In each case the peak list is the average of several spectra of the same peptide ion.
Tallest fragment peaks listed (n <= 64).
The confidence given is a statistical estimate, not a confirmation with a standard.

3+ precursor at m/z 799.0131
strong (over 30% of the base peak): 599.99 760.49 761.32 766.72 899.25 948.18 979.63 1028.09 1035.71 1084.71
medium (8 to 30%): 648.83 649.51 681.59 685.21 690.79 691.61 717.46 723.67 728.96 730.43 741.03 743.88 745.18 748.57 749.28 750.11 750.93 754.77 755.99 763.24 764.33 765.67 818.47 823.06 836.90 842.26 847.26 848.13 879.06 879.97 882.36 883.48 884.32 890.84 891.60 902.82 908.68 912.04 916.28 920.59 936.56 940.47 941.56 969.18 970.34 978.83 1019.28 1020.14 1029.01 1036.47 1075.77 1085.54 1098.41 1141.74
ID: INLC[+57.0215]NSAYYPHC[+57.0215]TYS[+79.9663]NPLK - 0.75 or INLC[+57.0215]NSAYYPHC[+57.0215]T[+79.9663]YSNPLK - 0.25
Same sequence; the site is what is uncertain.
Annotated peaks under the best match: {"y10++": 648.83, "y11++": 730.43, "y14++": 890.84, "y15++": 948.18, "y16++": 1028.09, "y17++": 1084.71, "y18++": 1141.74, "b8": 936.56, "b16++": 1020.14, "y17-H3PO4++": 1035.71, "parent-H3PO4+++": 766.72}

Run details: The material is from Plasmodium falciparum. Fragment ions were generated by CID. Fragments were measured at unit resolution, so match them within 0.5 m/z.